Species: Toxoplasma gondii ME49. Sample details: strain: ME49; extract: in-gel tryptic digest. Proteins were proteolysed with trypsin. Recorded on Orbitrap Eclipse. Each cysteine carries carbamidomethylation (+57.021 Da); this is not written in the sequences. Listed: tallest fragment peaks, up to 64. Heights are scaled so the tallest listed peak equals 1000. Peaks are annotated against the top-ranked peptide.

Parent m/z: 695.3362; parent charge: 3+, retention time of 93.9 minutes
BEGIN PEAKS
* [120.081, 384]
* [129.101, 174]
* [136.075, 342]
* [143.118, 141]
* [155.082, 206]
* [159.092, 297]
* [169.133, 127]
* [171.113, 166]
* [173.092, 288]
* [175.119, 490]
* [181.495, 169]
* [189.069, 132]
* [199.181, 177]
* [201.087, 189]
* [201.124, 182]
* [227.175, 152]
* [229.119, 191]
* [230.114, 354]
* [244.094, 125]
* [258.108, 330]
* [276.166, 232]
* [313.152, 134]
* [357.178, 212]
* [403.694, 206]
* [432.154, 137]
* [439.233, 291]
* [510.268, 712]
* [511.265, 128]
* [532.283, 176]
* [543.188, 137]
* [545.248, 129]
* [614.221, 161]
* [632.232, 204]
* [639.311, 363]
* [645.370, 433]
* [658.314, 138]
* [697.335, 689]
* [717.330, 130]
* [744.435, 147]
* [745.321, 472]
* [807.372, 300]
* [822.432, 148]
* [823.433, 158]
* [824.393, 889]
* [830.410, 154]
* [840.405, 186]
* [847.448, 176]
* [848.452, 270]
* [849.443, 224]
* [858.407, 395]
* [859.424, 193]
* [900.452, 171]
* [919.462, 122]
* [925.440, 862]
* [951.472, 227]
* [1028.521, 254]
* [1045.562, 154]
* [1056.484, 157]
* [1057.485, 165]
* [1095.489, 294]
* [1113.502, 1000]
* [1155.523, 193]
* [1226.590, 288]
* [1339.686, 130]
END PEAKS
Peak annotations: y1 +R 175.12; y2 +T 276.17; y3 +Y 439.23; y4 +A 510.27; y5 +E 639.31; y7 +QG 824.39; y8 +T 925.44; y9 +M 1056.48; y10 +G 1113.50; y11 +I 1226.59; y12 +I 1339.69; b2 +AE 201.09; b3 +G 258.11; b6 +MQD 632.23; b7 +L 745.32; b8 +I 858.41; b10 +IG 1028.52; y7-NH3 807.37; y7-H2O²⁺ 403.69; y10-H2O 1095.49; b6-H2O 614.22; b8-H2O 840.41; a2 173.09; a3 230.11; a7 717.33; a8 830.41; int. IG-CO 143.12; int. IG 171.11; int. GM 189.07; int. LI-CO 199.18; int. DL-CO 201.12; int. LI 227.18; int. DL 229.12; int. QD 244.09; int. QDL 357.18; int. GMQD 432.15; immonium Y 136.08; y9 isotope 1057.49
Candidates, best first:
1. AEGMQDLIIGMTQGEAYTR | 90%
Elemental formula: C87H142N24O31S2 | Calculated monoisotopic mass: 2082.9714 Da | Matched intensity: 68% | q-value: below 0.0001 | Order not shown by the fragments: A1-E2, M4-D6, Q13-G14